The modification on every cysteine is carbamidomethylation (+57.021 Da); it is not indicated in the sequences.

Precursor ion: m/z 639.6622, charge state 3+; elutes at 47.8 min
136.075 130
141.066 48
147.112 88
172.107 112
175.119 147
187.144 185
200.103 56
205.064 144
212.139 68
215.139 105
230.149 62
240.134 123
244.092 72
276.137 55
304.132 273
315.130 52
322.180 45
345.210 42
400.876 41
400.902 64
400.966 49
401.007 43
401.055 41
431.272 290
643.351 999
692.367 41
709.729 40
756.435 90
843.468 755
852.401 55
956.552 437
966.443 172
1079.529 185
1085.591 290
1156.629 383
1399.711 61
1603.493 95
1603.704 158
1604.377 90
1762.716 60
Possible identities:
1. M(+15.99)GVTLNEAELSLPDKQR | confident
Molecular formula: C80H137N23O29S | Calculated mass: 1915.9673 Da | Intensity explained: 73% | Cleavages seen: 11 of 16 | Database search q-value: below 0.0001 | Source protein: Tr-type G domain-containing protein (A0A5K4F8X9) | Location: 311-327 | Order taken from the database: M1-G2, T4-L5, N6-E7, P13-D14, K15-Q16
Marked peaks: 643.35 = y5, 843.47 = y7, 956.55 = y8, 1156.63 = y10, 431.27 = y3, 1085.59 = y9, 304.13 = b3, 187.14 = int(TL-CO), 175.12 = y1, 205.06 = b2, 240.13 = b3-CH4SO, 215.14 = int(TL), 756.44 = y6, 244.09 = int(NE), 1399.71 = y12, 276.14 = a3, 315.13 = int(NEA), 141.07 = b2-CH4SO, 322.18 = y5^2+

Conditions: Taxon: Schistosoma mansoni. Reanalysis of shotgun proteomics data from dissected esophageal fragments of adult Schistosoma mansoni worms, aimed at characterising esophageal gland proteins (such as MEG proteins) as potential vaccine antigens. The original design compared esophageal fragments with the posterior male body as a reference proteome. Sample details: material: esophageal fragment of adult worm; time: adult, 45 days after mouse infection. Enzyme used for proteolysis: trypsin. Run on Q Exactive HF.